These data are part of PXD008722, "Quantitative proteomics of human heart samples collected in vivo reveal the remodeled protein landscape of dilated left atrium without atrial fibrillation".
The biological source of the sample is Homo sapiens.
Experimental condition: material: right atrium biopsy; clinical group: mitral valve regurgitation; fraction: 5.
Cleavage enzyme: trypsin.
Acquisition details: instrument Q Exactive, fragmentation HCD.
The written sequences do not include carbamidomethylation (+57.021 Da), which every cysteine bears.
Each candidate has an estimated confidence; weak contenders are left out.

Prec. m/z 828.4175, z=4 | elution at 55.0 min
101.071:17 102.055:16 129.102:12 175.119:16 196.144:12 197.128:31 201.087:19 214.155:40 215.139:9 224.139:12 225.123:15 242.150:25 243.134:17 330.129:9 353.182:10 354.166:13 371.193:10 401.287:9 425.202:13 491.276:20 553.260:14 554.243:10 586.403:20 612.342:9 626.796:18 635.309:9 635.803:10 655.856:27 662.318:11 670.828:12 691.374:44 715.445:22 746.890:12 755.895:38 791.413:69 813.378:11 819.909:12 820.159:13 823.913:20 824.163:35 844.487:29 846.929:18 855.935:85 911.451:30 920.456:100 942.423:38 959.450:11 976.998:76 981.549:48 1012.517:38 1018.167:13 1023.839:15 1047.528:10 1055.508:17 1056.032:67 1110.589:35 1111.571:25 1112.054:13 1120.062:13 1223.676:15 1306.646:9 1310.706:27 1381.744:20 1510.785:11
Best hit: QLEAEKMELQSALEEAEASLEHEEGKILR
Conf.: confident
Competing matches: none
Calculated monoisotopic mass: 3309.6399 Da | Precursor error: +0.3 ppm | Explained intensity: 89% | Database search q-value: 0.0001 | Protein match: Myosin-7 (MYH7, P12883) | Residues whose order the peaks leave open: Q1-L2, A4-K6, M7-E8, G25-K26
Fragment assignments:
101.071 17 a1
102.055 16 Imm-E
129.102 12 none
175.119 16 y1
196.144 12 none
197.128 31 none
201.087 19 internal EA
214.155 40 a2
215.139 9 internal LE-CO
224.139 12 b2-H2O
225.123 15 b2-NH3
242.150 25 b2
243.134 17 internal LE
330.129 9 internal EAE
353.182 10 b3-H2O
354.166 13 b3-NH3
371.193 10 b3
401.287 9 y3
425.202 13 b4-NH3
491.276 20 y8 2+
553.260 14 b5-H2O
554.243 10 b5-NH3
586.403 20 y5
612.342 9 y10 2+
626.796 18 none
635.309 9 b11-H2O 2+
635.803 10 b11-NH3 2+
655.856 27 y11 2+
662.318 11 none
670.828 12 b12-H2O 2+
691.374 44 y12 2+
715.445 22 y6
746.890 12 y13-H2O 2+
755.895 38 y13 2+
791.413 69 y14 2+
813.378 11 b7-NH3
819.909 12 none
820.159 13 none
823.913 20 prec-H2O 4+
824.163 35 prec-NH3 4+
844.487 29 y7
846.929 18 y15-H2O 2+
855.935 85 y15 2+
911.451 30 y16-H2O 2+
920.456 100 y16 2+
942.423 38 b8-NH3
959.450 11 b8
976.998 76 y17 2+
981.549 48 y8
1012.517 38 y18 2+
1018.167 13 none
1023.839 15 y27 3+
1047.528 10 y19-NH3 2+
1055.508 17 b9-NH3
1056.032 67 y19 2+
1110.589 35 y9
1111.571 25 none
1112.054 13 none
1120.062 13 y20 2+
1223.676 15 y10
1306.646 9 y23 2+
1310.706 27 y11
1381.744 20 y12
1510.785 11 y13